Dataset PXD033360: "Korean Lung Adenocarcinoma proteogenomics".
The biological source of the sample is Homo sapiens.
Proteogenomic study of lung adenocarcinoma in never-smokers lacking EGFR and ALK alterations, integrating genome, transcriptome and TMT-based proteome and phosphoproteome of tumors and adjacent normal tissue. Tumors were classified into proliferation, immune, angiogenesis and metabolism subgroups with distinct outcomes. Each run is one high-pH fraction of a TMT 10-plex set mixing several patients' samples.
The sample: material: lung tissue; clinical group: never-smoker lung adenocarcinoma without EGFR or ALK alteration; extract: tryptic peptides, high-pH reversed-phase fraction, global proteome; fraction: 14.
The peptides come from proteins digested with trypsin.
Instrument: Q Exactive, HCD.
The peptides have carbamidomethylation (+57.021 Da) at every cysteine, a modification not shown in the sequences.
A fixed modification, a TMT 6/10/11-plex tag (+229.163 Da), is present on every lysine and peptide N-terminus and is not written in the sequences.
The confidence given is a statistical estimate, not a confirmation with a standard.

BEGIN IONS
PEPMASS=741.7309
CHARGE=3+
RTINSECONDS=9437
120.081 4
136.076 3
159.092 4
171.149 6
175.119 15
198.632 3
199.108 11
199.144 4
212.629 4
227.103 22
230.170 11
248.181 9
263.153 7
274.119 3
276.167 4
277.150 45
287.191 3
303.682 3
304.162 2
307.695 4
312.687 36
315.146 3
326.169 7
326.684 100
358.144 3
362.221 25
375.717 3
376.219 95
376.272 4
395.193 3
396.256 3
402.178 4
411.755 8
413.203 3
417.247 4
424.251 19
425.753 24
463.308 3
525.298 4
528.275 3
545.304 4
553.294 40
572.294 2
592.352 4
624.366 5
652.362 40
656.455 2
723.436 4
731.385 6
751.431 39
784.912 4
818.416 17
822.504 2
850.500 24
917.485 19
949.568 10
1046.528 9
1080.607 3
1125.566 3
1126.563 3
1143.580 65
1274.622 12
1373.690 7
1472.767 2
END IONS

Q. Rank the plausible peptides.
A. GHEVVVVMPEVSWQLER
How sure: very high

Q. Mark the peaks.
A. 175.12: y1, 304.16: y2, 417.25: y3, 545.30: y4, 731.39: y5, 818.42: y6, 917.49: y7, 1046.53: y8, 1143.58: y9, 572.29: y9^2, 1274.62: y10, 1373.69: y11, 1472.77: y12, 287.19: b1, 424.25: b2, 212.63: b2^2, 553.29: b3, 277.15: b3^2, 652.36: b4, 326.68: b4^2, 751.43: b5, 376.22: b5^2, 850.50: b6, 425.75: b6^2, 949.57: b7, 1080.61: b8, 528.28: y4-NH3, 1125.57: y9-H2O, 1126.56: y9-NH3, 396.26: a2, 525.30: a3, 624.37: a4, 723.44: a5, 822.50: a6, 171.15: internal-VV-CO, 199.11: internal-PE-CO, 199.14: internal-VV, 227.10: internal-PE, 274.12: internal-SW, 315.15: internal-WQ, 326.17: internal-PEV, 358.14: internal-MPE, 402.18: internal-SWQ, 413.20: internal-PEVS, 159.09: imm. W, 230.17: intact tag

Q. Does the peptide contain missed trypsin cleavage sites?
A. Count: 0.

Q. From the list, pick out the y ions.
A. y1, y2, y3, y4, y5, y6, y7, y8, y9, y10, y11 and y12.

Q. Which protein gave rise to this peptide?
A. UDP-glucuronosyltransferase 1A10 (UGT1A10, Q9HAW8), residues 52 to 68.

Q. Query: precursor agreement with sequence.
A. The mass error is -0.5 ppm, as the calculated m/z is 741.7313.